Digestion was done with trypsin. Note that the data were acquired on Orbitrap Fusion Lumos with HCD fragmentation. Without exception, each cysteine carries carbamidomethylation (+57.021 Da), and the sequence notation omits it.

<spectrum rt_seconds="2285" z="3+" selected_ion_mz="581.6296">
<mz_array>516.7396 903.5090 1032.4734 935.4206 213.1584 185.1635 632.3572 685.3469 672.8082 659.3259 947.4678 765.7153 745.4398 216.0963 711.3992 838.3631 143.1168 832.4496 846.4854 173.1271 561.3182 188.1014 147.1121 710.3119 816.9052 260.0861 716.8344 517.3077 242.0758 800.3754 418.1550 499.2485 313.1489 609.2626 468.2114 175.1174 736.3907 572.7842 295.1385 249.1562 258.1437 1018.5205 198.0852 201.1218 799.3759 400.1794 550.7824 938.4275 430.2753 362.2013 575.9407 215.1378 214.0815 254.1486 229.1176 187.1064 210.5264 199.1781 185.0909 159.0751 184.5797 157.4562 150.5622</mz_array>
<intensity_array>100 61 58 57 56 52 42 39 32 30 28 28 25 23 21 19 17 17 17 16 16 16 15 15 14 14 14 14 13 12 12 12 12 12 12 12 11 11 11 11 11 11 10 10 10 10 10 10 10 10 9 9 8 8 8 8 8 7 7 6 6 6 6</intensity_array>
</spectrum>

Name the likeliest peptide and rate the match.
VLVSPTNPPGATSSCQK
Probability: 99%

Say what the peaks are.
147.1121 y1, 185.1635 a2, 213.1584 b2, 258.1437 y2-NH3, 295.1385 internal PTN-H2O, 313.1489 internal PTN, 400.1794 internal SPTN, 468.2114 y9(2+), 516.7396 y10(2+), 609.2626 y5, 672.8082 y13(2+), 710.3119 y6, 711.3992 b7, 838.3631 y8, 935.4206 y9, 1032.4734 y10

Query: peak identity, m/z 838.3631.
That's y8 at m/z 838.3631, in other words the last 8 residues (GATSSCQK), charge 1+.